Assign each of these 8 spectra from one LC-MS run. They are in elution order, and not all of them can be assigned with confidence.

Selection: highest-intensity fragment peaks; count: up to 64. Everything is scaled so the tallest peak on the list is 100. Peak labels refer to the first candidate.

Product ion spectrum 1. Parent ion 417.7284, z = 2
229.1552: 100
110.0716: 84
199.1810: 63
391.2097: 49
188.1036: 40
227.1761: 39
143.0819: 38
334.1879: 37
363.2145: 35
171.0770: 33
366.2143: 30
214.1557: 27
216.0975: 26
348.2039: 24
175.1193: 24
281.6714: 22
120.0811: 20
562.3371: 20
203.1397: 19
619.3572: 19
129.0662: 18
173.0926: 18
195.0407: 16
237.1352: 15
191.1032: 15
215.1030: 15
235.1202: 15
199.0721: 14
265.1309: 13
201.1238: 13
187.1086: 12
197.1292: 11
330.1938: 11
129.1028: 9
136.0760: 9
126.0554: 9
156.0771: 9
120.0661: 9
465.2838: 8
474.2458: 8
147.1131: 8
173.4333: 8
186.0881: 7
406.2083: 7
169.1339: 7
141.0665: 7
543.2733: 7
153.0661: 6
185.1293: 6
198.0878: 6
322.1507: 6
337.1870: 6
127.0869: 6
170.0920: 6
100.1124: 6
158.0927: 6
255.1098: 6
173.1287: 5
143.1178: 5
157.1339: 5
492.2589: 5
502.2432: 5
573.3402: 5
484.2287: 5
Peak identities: 110.0716 = Imm-H | 188.1036 = a2 | 198.0878 = b2-H2O | 199.0721 = b2-NH3 | 216.0975 = b2 | 229.1552 = y2 | 255.1098 = b3-H2O | 281.6714 = y5 2+ | 334.1879 = internal PVH | 348.2039 = y3-H2O | 366.2143 = y3 | 391.2097 = internal GPVH | 465.2838 = y4 | 562.3371 = y5 | 619.3572 = y6
ID: NTGPVHPL, probability 0.99
Modified residues: none
Theoretical neutral mass: 833.4396 Da
Intensity explained: 42%
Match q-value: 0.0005

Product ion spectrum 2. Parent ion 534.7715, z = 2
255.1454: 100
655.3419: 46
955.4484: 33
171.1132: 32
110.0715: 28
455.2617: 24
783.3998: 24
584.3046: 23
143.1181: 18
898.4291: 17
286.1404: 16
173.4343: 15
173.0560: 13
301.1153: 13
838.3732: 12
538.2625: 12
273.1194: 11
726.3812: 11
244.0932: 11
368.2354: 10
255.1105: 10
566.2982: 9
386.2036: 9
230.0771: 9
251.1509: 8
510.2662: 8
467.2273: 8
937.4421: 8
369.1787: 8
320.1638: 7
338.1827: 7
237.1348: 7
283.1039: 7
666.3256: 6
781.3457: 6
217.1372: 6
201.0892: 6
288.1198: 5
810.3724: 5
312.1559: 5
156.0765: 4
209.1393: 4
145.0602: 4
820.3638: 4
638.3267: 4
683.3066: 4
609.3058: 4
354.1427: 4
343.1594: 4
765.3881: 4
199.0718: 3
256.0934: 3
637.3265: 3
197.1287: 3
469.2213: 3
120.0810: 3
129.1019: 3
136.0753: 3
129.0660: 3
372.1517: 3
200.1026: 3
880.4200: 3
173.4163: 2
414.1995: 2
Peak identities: 110.0715 = Imm-H | 129.0660 = internal GA | 143.1181 = a2 | 145.0602 = internal GD-CO | 171.1132 = b2 | 173.0560 = internal GD | 200.1026 = internal GAA | 201.0892 = internal AE | 230.0771 = internal GDG | 237.1348 = y2-H2O | 244.0932 = internal DGA | 251.1509 = internal LH | 255.1454 = y2 | 286.1404 = b3 | 288.1198 = internal AES | 301.1153 = internal GDGA | 338.1827 = internal SLH | 343.1594 = b4 | 386.2036 = a5 | 414.1995 = b5 | 455.2617 = y4 | 467.2273 = b6-H2O | 469.2213 = y10-H2O 2+ | 566.2982 = y5-H2O | 584.3046 = y5 | 637.3265 = y6-H2O | 655.3419 = y6 | 683.3066 = b8-H2O | 726.3812 = y7 | 765.3881 = y8-H2O | 783.3998 = y8 | 880.4200 = y9-H2O | 898.4291 = y9 | 937.4421 = y10-H2O | 955.4484 = y10
ID: LGDGAAESLHV, probability 0.99
Modified residues: none
Theoretical neutral mass: 1067.5247 Da
Intensity explained: 74%
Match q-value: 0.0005

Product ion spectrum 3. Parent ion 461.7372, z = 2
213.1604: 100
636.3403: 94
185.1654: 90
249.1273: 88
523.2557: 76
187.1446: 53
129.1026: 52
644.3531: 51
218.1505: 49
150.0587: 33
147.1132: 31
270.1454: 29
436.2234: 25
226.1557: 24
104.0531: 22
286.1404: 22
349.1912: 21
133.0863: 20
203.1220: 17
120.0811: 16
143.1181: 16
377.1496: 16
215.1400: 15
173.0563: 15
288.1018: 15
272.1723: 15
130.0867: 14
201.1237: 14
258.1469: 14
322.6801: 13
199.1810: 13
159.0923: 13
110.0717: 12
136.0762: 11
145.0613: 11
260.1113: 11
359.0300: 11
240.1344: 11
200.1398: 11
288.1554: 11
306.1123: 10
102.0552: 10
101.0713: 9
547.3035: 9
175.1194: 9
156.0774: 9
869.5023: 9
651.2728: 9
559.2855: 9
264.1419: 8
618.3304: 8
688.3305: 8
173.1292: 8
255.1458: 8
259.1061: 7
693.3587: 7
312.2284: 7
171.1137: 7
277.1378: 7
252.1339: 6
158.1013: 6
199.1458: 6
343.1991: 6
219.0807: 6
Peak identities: 104.0531 = Imm-M | 129.1026 = y1-H2O | 130.0867 = y1-NH3 | 145.0613 = a2 | 147.1132 = y1 | 173.0563 = b2 | 200.1398 = y2-H2O | 201.1237 = y2-NH3 | 218.1505 = y2 | 258.1469 = a3 | 270.1454 = internal LSS-H2O | 286.1404 = b3 | 288.1018 = internal SSM-H2O | 288.1554 = internal LSS | 306.1123 = internal SSM | 349.1912 = y3 | 377.1496 = internal SSMA | 436.2234 = y4 | 523.2557 = y5 | 618.3304 = y6-H2O | 636.3403 = y6
ID: DGILSSMAK picked at isotope +1, probability 0.90
Modified residues: none
Theoretical neutral mass: 920.4637 Da
Intensity explained: 41%

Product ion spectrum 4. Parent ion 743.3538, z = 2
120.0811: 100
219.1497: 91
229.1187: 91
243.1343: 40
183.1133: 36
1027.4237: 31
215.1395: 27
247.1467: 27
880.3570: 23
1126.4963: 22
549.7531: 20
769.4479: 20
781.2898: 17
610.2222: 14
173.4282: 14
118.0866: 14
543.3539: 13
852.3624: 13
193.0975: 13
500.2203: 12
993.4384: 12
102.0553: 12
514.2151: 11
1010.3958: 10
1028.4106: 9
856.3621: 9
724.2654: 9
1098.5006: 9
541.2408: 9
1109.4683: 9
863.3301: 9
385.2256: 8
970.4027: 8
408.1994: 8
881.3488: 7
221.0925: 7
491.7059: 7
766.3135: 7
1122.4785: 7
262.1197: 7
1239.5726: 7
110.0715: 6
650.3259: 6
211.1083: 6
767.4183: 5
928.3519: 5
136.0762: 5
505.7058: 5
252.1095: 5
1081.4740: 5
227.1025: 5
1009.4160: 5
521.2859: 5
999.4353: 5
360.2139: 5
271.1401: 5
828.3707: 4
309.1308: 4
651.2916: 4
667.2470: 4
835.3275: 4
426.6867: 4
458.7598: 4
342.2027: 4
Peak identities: 102.0553 = Imm-E | 110.0715 = Imm-H | 118.0866 = y1 | 120.0811 = Imm-F | 215.1395 = internal LE-CO | 219.1497 = a2 | 229.1187 = y2-H2O | 243.1343 = internal LE | 247.1467 = b2 | 252.1095 = internal HN | 262.1197 = internal FN | 271.1401 = internal NGV | 309.1308 = internal HNG | 342.2027 = y3-H2O | 360.2139 = y3 | 408.1994 = internal HNGV | 505.7058 = b9-NH3 2+ | 514.2151 = b9 2+ | 828.3707 = a7 | 856.3621 = b7 | 970.4027 = b8 | 999.4353 = a9 | 1009.4160 = b9-H2O | 1010.3958 = b9-NH3 | 1027.4237 = b9 | 1098.5006 = a10 | 1109.4683 = b10-NH3 | 1126.4963 = b10 | 1239.5726 = b11
ID: VFNDNEHNGVLEV, probability 0.99
Modified residues: none
Theoretical neutral mass: 1484.6896 Da
Intensity explained: 62%
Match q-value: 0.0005

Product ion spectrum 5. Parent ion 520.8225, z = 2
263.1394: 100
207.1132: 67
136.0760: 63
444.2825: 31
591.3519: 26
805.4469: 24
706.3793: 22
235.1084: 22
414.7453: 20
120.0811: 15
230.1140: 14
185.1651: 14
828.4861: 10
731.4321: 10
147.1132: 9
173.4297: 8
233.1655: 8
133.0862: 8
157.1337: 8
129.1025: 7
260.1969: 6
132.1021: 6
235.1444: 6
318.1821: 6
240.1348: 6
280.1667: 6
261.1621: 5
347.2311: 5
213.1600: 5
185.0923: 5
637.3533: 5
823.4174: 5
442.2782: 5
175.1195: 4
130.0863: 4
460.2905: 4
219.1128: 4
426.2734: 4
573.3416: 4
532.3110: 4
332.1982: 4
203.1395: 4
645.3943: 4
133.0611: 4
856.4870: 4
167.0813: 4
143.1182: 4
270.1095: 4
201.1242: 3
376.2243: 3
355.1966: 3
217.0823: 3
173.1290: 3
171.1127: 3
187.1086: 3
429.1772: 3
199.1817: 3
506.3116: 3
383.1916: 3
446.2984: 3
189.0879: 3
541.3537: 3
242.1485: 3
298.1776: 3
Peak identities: 129.1025 = y1-H2O | 130.0863 = y1-NH3 | 147.1132 = y1 | 185.1651 = a2 | 213.1600 = b2 | 260.1969 = y2 | 347.2311 = y3 | 414.7453 = y8 2+ | 446.2984 = y4 | 731.4321 = y7 | 828.4861 = y8
ID: LVPGDIVSIK, probability 0.90
Modified residues: none
Theoretical neutral mass: 1039.6277 Da
Intensity explained: 14%
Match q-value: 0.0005

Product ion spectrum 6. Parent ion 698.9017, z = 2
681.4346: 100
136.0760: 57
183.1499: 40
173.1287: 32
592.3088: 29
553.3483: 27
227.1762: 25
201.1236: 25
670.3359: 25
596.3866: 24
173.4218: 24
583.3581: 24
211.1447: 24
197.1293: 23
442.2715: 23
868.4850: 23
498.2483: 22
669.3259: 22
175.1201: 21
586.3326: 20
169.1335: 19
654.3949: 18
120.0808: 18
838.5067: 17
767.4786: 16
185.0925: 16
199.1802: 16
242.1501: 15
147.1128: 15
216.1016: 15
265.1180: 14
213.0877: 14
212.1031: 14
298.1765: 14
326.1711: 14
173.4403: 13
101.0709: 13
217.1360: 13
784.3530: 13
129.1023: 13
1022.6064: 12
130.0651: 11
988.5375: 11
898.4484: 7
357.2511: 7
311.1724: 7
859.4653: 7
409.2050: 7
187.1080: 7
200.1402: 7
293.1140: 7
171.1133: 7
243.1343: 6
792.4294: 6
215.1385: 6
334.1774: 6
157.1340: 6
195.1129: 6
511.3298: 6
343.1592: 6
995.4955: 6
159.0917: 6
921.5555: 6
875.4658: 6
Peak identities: 169.1335 = a2 | 175.1201 = y1 | 197.1293 = b2 | 553.3483 = y5 | 654.3949 = y6 | 767.4786 = y7 | 921.5555 = y9-CH4SO | 1022.6064 = y10-CH4SO
ID: VPITM[Oxidation]ALTPPIAR picked at isotope +1, probability 0.80 / something else, probability 0.20

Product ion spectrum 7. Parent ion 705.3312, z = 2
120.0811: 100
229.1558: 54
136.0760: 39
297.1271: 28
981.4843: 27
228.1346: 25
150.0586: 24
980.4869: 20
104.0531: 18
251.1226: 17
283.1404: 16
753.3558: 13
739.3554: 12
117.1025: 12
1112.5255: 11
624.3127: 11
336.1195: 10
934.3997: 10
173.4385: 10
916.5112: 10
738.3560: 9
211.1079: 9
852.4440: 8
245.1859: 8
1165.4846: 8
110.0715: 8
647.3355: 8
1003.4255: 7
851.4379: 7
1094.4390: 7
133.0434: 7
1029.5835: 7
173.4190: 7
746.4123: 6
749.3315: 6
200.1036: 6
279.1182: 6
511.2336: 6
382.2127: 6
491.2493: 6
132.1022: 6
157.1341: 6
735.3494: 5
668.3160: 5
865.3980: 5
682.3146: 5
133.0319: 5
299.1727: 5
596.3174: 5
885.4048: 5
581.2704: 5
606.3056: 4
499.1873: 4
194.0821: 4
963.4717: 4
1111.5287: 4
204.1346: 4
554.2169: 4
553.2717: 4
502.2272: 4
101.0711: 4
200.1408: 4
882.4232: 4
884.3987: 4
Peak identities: 101.0711 = Imm-Q | 110.0715 = Imm-H | 132.1022 = y1 | 133.0434 = Imm-C(cam) | 136.0760 = Imm-Y | 245.1859 = y2 | 336.1195 = b3 | 499.1873 = b4 | 749.3315 = b6 | 934.3997 = b8 | 1094.4390 = b9 | 1165.4846 = b10
ID: DGYYIHGQC[Carbamidomethyl]AII, probability 0.85 / something else, probability 0.15
Modified residues: carbamidomethylation on C9
Theoretical neutral mass: 1408.6445 Da
Intensity explained: 16%
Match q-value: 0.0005

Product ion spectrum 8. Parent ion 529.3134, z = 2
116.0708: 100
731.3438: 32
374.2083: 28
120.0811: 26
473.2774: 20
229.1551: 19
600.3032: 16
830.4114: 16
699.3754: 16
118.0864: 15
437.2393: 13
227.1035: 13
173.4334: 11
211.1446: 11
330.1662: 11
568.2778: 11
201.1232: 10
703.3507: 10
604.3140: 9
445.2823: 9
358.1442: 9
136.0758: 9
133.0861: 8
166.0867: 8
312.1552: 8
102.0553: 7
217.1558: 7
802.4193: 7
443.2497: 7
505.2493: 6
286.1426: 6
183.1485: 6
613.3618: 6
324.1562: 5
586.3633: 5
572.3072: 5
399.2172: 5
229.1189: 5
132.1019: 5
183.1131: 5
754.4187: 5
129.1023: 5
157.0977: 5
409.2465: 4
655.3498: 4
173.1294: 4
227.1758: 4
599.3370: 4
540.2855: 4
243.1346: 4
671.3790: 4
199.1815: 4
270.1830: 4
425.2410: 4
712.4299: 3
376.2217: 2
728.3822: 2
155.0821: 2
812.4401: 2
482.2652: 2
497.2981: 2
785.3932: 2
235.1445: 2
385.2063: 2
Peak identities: 102.0553 = Imm-E | 118.0864 = y1 | 173.1294 = a2 | 183.1131 = b2-H2O | 201.1232 = b2 | 217.1558 = y2 | 312.1552 = b3-H2O | 330.1662 = b3 | 425.2410 = b4-H2O | 443.2497 = b4 | 613.3618 = b6 | 712.4299 = b7
ID: LSELLGVEVV, probability 0.90
Modified residues: none
Theoretical neutral mass: 1056.6067 Da
Intensity explained: 14%
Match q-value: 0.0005

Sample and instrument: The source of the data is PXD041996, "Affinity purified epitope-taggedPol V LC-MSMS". Sample species: Arabidopsis thaliana. The sample: strain: T87 cell line; material: cultured cells; genotype: stably expressing 3xFLAG-10xHis-NRPE1 and GFP; extract: anti-FLAG affinity purified Pol V complex; medium: JPL3 medium. Protease used: trypsin. Fragmentation was carried out by HCD, with Q Exactive as the instrument.